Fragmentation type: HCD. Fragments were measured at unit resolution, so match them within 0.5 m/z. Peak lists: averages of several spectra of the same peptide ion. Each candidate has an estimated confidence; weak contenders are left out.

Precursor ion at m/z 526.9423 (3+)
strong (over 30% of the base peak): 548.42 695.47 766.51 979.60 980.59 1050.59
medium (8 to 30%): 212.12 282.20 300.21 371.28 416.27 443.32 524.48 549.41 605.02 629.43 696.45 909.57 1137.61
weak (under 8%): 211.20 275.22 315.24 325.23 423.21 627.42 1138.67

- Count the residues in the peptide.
  Length: 17 residues.

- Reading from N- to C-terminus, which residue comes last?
  Lysine, K.

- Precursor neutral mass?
  1577.805 Da = 3 × (m/z − 1.00728).

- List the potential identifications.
  ALADASAAAAAFSEGKK, confident

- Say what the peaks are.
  {"y2": 275.22, "y5": 548.42, "y6": 695.47, "y7": 766.51, "y10": 979.60, "y11": 1050.59, "y12": 1137.61, "y13++": 605.02, "b4": 371.28, "y3-NH3": 315.24, "y5 13C": 549.41, "y6 13C": 696.45, "y10 13C": 980.59, "y12 13C": 1138.67}

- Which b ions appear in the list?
  b4.

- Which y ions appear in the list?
  y2, y5, y6, y7, y10, y11, y12 and y13.

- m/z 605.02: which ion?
  The annotation at m/z 605.02 is y13++, which stands for the last 13 residues (ASAAAAAFSEGKK), charge 2+.